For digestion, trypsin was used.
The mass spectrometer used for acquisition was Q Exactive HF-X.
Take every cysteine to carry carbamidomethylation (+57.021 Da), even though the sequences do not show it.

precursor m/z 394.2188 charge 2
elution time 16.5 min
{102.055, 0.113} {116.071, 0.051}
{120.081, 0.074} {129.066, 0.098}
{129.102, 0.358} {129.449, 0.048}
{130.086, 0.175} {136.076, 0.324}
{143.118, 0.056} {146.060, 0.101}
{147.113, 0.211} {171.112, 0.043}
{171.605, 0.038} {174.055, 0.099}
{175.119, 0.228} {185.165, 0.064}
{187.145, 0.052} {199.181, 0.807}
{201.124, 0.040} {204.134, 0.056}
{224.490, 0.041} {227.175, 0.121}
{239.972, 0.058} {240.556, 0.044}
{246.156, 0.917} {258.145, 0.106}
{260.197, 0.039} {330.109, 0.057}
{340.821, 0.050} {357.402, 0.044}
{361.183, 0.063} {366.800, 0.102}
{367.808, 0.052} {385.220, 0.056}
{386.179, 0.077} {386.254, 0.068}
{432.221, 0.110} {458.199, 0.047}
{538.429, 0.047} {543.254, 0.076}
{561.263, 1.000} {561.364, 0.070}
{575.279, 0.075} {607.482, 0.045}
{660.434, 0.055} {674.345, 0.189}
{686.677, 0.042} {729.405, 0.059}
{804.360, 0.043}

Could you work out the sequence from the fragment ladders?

The precursor has m/z 394.2188 and charge 2+, which gives a neutral mass of 786.423 Da.

The y series is read from the C-terminus and starts from water plus a proton (19.018):
y1 175.119: +156.101 = R
y2 246.156: +71.037 = A
y3 361.183: +115.027 = D
y4 432.221: +71.038 = A
y5 561.263: +129.042 = E
y6 674.345: +113.082 = L/I
From the last y ion up to MH+: 113.09 = L/I

LIEADAR, calculated mass 786.424 Da, is the peptide that was matched. The steps do not tell L from I, so the letters chosen there are not shown by the ladders.

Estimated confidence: 0.99
Fragment ions: y1 at 175.12; y2 at 246.16; y3 at 361.18; y4 at 432.22; y5 at 561.26; y6 at 674.35; b2 at 227.18; y5-H2O at 543.25; a2 at 199.18; immonium E at 102.06